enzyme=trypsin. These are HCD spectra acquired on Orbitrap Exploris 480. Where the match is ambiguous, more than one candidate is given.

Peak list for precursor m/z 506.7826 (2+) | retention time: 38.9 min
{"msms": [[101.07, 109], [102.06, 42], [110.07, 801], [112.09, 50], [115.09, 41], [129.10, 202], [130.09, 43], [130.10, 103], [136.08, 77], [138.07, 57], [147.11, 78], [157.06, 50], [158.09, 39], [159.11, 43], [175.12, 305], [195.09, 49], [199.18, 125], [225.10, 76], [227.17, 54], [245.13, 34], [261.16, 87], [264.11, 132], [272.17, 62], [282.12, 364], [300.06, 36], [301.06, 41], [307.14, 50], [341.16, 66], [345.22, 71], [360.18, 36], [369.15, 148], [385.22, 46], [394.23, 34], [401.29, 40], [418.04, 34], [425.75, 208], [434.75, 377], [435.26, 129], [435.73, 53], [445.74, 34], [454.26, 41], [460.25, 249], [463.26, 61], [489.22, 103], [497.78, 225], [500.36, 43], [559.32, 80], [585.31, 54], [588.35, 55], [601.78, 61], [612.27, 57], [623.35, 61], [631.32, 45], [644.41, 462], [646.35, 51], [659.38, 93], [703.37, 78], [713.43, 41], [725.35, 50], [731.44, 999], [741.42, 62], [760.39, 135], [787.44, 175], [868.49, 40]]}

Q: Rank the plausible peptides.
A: SGHSGSVLLR
Conf.: firm

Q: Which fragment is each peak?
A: 110.07 imm. H; 112.09 imm. R-NH3; 158.09 y1-NH3; 175.12 y1; 195.09 int. GH; 199.18 int. LL-CO; 225.10 int. HS; 227.17 int. LL; 264.11 b3-H2O; 282.12 b3; 341.16 a4; 369.15 b4; 401.29 y3; 425.75 y8-H2O^2+; 434.75 y8^2+; 454.26 y9-H2O^2+; 463.26 y9^2+; 497.78 parent-H2O^2+; 500.36 y4; 612.27 b7; 644.41 y6; 713.43 y7-H2O; 725.35 b8; 731.44 y7
Another precursor seems to contribute: KLAM(ox)GGGQGGSVDAVR/3 at m/z 506.93, with 345.22 y3; 460.25 y4; 559.32 y5; 631.32 b7; 646.35 y6; 703.37 y7; 760.39 y8